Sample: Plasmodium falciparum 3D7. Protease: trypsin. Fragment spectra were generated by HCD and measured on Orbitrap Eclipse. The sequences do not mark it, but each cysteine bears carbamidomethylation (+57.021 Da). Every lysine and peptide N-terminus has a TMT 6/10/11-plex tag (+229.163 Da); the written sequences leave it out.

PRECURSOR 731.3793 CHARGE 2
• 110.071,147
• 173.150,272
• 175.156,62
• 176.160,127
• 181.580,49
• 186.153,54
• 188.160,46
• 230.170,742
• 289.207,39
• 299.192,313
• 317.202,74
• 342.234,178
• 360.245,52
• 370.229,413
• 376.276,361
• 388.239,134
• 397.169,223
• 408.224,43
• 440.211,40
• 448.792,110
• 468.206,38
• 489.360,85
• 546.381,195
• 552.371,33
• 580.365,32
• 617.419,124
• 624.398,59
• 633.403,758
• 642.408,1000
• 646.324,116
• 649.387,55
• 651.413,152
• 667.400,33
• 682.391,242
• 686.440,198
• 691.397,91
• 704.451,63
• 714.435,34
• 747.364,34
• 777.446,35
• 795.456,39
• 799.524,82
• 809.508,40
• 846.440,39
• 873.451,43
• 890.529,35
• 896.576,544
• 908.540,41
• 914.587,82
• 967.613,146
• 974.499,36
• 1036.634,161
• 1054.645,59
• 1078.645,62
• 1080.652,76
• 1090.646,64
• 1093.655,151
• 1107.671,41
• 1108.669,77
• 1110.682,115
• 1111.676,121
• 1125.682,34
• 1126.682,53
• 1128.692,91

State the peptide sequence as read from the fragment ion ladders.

Converting the precursor at m/z 731.3793 (2+) to neutral mass gives 1460.744 Da.

The y ladder begins at 19.018 (water plus a proton) and is read from the C-terminus:
y1 376.276: +357.258 = K(+229.16)
y2 489.360: +113.084 = L/I
y3 546.381: +57.021 = G
y4 617.419: +71.038 = A
From the last y ion up to MH+: 844.33 = unidentified residues

The b ions, taken from the N-terminus, build up from a proton (1.007):
b1 397.169: +396.162 = S(+79.97) with the terminal +229.16
b2 468.206: +71.037 = A

Between the cleavages of b 468.206 and y 617.419, by the precursor mass: 377.13 = unidentified residues

Reading, N- to C-terminus: S(+79.97)A(377.13 Da)AGLK (unresolved stretches are given as masses). L stands for leucine or isoleucine, which have the same mass.

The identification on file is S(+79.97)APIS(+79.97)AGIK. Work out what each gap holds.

PIS(+79.97) weighs 377.135, for the gap of 377.13.
Whole peptide: calculated 1460.745 Da, measured 1460.744.

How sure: 0.99
Matched peaks:
230.170 tag ion
370.229 b2-H3PO4
376.276 y1
397.169 b1
440.211 a2
448.792 y7-H3PO4 2+
468.206 b2
489.360 y2
546.381 y3
580.365 b4-H3PO4
617.419 y4
682.391 parent-H3PO4 2+
686.440 y5-H3PO4
747.364 b5-H3PO4
799.524 y6-H3PO4
896.576 y7-H3PO4
967.613 y8-H3PO4